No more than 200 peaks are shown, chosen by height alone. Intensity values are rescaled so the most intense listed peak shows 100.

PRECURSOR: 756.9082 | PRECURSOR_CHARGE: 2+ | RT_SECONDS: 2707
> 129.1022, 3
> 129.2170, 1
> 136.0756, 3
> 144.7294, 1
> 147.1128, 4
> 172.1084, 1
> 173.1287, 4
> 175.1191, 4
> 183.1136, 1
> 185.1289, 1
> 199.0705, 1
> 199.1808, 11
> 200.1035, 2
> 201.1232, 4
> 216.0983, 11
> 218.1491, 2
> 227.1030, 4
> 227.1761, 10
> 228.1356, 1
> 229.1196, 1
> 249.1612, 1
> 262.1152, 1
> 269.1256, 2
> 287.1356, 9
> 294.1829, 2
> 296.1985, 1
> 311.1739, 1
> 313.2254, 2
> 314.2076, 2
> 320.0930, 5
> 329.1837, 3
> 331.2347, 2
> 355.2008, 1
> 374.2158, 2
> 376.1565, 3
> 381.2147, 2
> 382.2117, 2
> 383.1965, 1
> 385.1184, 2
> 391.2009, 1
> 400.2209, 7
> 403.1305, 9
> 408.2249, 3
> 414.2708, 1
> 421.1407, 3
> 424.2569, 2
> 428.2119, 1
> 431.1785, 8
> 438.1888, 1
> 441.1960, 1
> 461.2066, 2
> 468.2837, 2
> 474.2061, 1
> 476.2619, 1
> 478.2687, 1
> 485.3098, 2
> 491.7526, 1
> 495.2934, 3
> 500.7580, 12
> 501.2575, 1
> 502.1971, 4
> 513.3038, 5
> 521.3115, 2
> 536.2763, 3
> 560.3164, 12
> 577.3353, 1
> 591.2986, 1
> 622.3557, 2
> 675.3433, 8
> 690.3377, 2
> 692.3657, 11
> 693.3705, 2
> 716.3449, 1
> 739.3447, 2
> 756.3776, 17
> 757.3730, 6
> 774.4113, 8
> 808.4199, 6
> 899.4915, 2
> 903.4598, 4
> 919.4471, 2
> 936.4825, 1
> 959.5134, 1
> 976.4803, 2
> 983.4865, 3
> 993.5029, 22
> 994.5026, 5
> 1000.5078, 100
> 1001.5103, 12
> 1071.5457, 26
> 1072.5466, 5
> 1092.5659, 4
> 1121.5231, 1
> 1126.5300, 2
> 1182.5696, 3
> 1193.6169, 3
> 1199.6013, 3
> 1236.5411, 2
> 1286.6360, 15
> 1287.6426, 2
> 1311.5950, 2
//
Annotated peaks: {"175.1191": "y(1)+ +R", "560.3164": "y(5)+", "675.3433": "y(6)+ +D", "774.4113": "y(7)+ +V", "903.4598": "y(8)+ +E", "1000.5078": "y(9)+ +P", "500.7580": "y(9)++", "1071.5457": "y(10)+ +A", "536.2763": "y(10)++", "1199.6013": "y(11)+ +Q", "1286.6360": "y(12)+ +S", "227.1761": "b(2)+ +LL", "314.2076": "b(3)+ +S", "513.3038": "b(5)+ +QA", "983.4865": "y(9)-NH3+", "491.7526": "y(9)-H2O++", "1182.5696": "y(11)-NH3+", "591.2986": "y(11)-H2O++", "296.1985": "b(3)-H2O+", "424.2569": "b(4)-H2O+", "495.2934": "b(5)-H2O+", "199.1808": "a(2)+", "485.3098": "a(5)+", "172.1084": "int. QA-CO", "173.1287": "int. LS-CO", "183.1136": "int. LS-H2O", "200.1035": "int. QA", "201.1232": "int. LS", "216.0983": "int. SQ", "227.1030": "int. PE", "229.1196": "int. EV", "269.1256": "int. SQA-H2O", "287.1356": "int. SQA", "311.1739": "int. LSQ-H2O", "329.1837": "int. LSQ", "400.2209": "int. LSQA", "441.1960": "int. PEVD", "501.2575": "y(9)++ isotope", "1001.5103": "y(9)+ isotope", "1072.5466": "y(10)+ isotope", "1287.6426": "y(12)+ isotope"}
Peptide call: LLSQAPEVDTVANR
Match confidence: 0.99
Modified residues: none | Calculated mass: 1511.7944 Da | Precursor error: +4.9 ppm | Intensity explained: 63% | Bond coverage: 9 of 13 | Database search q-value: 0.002 | Measured neutral mass: 1511.802 Da | Cleavage: one end was not made by the enzyme

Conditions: Proteolysis was carried out with trypsin. Data were collected on Orbitrap Fusion Lumos.